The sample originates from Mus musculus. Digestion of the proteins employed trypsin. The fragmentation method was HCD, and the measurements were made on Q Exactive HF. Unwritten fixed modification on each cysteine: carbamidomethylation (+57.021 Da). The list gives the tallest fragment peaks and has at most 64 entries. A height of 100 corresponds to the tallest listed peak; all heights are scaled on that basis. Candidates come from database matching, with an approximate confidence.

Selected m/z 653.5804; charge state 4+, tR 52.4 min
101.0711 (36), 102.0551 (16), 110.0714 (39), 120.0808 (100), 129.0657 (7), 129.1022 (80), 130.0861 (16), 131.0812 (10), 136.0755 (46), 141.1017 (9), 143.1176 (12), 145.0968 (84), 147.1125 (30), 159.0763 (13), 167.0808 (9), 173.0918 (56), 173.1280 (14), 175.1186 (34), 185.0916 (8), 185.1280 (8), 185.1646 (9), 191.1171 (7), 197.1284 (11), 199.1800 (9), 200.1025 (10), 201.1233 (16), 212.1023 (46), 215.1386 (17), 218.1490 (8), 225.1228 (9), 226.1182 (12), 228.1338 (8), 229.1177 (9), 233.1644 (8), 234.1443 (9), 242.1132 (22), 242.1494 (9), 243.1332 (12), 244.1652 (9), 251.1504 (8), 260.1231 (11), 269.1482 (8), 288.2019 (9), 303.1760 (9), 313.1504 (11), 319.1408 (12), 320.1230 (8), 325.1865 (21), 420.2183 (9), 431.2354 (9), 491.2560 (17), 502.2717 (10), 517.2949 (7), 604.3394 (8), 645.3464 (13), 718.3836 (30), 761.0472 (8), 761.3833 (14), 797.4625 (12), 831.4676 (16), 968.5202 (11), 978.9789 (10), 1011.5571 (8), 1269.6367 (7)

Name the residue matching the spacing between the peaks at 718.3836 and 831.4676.
Spacing 113.0840 -> leucine or isoleucine (L/I), residue mass 113.0841.

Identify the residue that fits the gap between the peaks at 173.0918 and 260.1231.
Between the peaks lies a gap of 87.0313, matching serine (S), for which the residue mass is 87.0320.

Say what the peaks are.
{"175.12": "y1", "420.22": "y4", "491.26": "y5", "604.34": "y6", "718.38": "y7", "831.47": "y8", "968.52": "y9", "1269.64": "y12", "978.98": "y18(2+)", "761.05": "y21(3+)", "173.09": "b2", "260.12": "b3", "242.11": "b3-H2O", "313.15": "b4-H2O", "145.10": "a2", "242.15": "int LAG", "325.19": "int PNL", "102.06": "imm(E)", "110.07": "imm(H)", "761.38": "y21(3+)+i"}

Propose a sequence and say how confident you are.
TASAPNLAETEKETAEHLNLAGTSR
Match confidence: almost certain, 99%

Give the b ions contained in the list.
b2 and b3.

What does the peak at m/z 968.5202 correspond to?
Identity of m/z 968.5202: y9 - the last 9 residues (HLNLAGTSR), charge 1+.